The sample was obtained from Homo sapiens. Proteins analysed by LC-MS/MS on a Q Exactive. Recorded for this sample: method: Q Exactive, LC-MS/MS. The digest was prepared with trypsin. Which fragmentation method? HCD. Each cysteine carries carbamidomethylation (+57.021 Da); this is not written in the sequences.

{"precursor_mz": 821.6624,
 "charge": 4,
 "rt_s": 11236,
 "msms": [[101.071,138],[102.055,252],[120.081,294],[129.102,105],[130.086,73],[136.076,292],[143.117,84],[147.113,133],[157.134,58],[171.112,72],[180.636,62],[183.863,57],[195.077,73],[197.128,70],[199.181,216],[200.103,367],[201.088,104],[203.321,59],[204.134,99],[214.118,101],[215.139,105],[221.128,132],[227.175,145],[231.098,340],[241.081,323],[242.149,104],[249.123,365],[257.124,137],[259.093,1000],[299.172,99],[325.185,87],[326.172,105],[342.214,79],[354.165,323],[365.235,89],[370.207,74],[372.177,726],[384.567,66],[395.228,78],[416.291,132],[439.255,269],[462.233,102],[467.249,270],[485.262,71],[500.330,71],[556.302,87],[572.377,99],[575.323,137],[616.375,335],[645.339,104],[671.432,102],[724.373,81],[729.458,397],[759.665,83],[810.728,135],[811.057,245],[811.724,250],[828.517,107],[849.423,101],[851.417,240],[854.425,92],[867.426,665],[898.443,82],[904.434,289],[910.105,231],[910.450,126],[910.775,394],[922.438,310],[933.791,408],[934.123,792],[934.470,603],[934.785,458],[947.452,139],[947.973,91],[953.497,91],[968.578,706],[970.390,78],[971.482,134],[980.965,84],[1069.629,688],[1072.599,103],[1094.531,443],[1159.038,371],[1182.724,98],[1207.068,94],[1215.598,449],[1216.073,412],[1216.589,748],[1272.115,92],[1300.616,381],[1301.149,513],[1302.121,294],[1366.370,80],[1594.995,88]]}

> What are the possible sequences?
EELIAQGLLESEDRPAEDSEDEVLAELRK - 99%

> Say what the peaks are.
mz,ion
147.113,y1
416.291,y3
616.375,y5
729.458,y6
365.235,y6++
828.517,y7
1072.599,y9
1094.531,y19++
1159.038,y20++
1215.598,y21++
810.728,y21+++
1272.115,y22++
1300.616,y23++
867.426,y23+++
910.105,y24+++
933.791,y25+++
971.482,y26+++
259.093,b2
372.177,b3
485.262,b4
556.302,b5
129.102,y1-H2O
130.086,y1-NH3
1207.068,y21-NH3++
241.081,b2-H2O
354.165,b3-H2O
467.249,b4-H2O
102.055,a1
231.098,a2
257.124,int AQG
299.172,int QGL
370.207,int IAQG
101.071,Imm-Q
811.057,y21+++ isotope
934.123,y25+++ isotope

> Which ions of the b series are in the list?
b2, b3, b4 and b5.

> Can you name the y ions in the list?
y1, y3, y5, y6, y7, y9, y19, y20, y21, y22, y23, y24, y25 and y26.

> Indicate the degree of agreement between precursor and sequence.
Error in ppm: +3.1 (calculated m/z 821.6599).